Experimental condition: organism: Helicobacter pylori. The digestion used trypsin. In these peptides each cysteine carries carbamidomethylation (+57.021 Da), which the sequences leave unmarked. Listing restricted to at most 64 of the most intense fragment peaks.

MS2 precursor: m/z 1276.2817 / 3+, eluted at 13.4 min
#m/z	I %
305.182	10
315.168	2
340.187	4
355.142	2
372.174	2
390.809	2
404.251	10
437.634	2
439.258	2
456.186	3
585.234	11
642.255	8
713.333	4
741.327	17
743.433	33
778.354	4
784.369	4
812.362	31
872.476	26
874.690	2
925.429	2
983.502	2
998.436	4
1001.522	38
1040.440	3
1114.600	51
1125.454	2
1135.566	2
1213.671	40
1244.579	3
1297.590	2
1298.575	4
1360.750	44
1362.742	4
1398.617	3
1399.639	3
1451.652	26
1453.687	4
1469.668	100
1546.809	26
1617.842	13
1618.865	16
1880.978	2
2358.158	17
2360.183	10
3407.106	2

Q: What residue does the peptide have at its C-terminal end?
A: Lysine, symbol K.

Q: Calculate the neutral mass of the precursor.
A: 3825.823 Da, the result of (m/z minus 1.00728) times 3.

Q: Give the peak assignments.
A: b13 = 1469.668, y10 = 1114.600, y12 = 1360.750, y11 = 1213.671, y9 = 1001.522, y7 = 743.433, b13-H2O = 1451.652, y8 = 872.476, y13 = 1546.809, y21 = 2358.158, y14 13C = 1618.865, y14 = 1617.842, int(PPCTE) = 585.234, y4 = 404.251, y3 = 305.182, int(PPCTEG) = 642.255, b23-H2O 2+ = 1298.575, b6 = 778.354, int(EPL) = 340.187, b8 = 1040.440, b12 13C = 1399.639, b12 = 1398.617, int(PPCT) = 456.186, int(IEE) = 372.174, b11 = 1297.590, y9-H2O = 983.502, b7 = 925.429, int(PPC) = 355.142, b3 = 315.168, int(PLEV) = 439.258

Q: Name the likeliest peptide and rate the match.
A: SINYYHFN[+0.9840]GSLTAPPCTEGVAWFVIEEPLEVSAK (0.98)

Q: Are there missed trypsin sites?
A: The peptide contains none.